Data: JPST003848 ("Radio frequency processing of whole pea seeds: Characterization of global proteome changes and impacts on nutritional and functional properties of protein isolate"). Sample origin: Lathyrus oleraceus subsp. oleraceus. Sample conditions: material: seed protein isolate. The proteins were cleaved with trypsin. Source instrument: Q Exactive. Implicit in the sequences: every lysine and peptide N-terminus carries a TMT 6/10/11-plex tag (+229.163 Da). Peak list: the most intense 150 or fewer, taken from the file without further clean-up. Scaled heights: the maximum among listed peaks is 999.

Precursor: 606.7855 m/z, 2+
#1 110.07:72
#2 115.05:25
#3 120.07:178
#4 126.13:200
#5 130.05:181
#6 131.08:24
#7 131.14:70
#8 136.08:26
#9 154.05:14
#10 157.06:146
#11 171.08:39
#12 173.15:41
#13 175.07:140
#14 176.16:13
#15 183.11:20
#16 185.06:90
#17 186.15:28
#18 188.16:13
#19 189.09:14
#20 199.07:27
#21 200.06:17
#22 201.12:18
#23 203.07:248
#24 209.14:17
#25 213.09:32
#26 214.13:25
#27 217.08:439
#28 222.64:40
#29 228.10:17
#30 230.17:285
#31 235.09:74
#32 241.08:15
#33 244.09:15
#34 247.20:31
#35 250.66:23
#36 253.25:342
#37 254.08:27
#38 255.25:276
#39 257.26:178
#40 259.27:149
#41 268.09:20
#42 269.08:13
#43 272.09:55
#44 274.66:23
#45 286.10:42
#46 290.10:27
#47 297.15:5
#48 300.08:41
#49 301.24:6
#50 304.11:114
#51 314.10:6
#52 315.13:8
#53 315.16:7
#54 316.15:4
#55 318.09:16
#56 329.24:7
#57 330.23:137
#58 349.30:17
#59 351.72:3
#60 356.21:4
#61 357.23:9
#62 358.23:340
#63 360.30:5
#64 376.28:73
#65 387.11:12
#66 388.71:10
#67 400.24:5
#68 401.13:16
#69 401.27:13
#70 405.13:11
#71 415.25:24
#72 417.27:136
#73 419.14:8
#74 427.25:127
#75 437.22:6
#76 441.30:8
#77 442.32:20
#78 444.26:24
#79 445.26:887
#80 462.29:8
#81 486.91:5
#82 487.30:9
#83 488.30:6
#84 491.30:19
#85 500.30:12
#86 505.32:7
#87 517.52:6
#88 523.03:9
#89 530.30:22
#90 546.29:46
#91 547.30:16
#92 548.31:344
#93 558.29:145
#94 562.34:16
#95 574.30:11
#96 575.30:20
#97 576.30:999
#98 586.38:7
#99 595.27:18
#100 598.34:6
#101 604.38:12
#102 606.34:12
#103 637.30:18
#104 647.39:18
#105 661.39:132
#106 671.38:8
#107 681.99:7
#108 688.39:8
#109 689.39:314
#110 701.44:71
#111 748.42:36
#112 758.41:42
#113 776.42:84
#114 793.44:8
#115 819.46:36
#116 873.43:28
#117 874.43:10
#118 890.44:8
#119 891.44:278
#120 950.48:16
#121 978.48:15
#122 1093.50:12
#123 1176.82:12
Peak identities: y1 +T 120.07 | y2 +D 235.09 | b1 +Q 358.23 | b2 +S 445.26 | b3 +M 576.30 | b4 +L 689.39 | b5 +S 776.42 | b6 +D 891.44 | b7 +S 978.48 | b8 +D 1093.50 | y2-H2O 217.08 | y3-H2O 304.11 | y4-H2O 419.14 | b2-H2O 427.25 | b3-H2O 558.29 | b4-H2O 671.38 | b5-H2O 758.41 | b6-H2O 873.43 | a1 330.23 | a2 417.27 | a3 548.31 | a4 661.39 | a5 748.42 | a7 950.48 | internal SD-CO 175.07 | internal LS-H2O 183.11 | internal SD-H2O 185.06 | internal LS 201.12 | internal SD 203.07 | internal SDS-H2O 272.09 | internal SDS 290.10 | internal DSD-H2O 300.08 | internal LSD 316.15 | internal DSD 318.09 | internal SDSD 405.13 | tag ion 230.17 | tag reporter 126.13 | tag reporter 131.14
Putative IDs:
1. QSMLSDSDT (prob. 0.99)
Precursor error: +1.8 ppm
Bond coverage: 8 of 8
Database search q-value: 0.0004
Source protein: CBS domain-containing protein (KIW84_058323, A0A9D4X4N2)
Position in protein: 379-387
Neutral mass: 1211.556 Da
Residues whose order the peaks leave open: none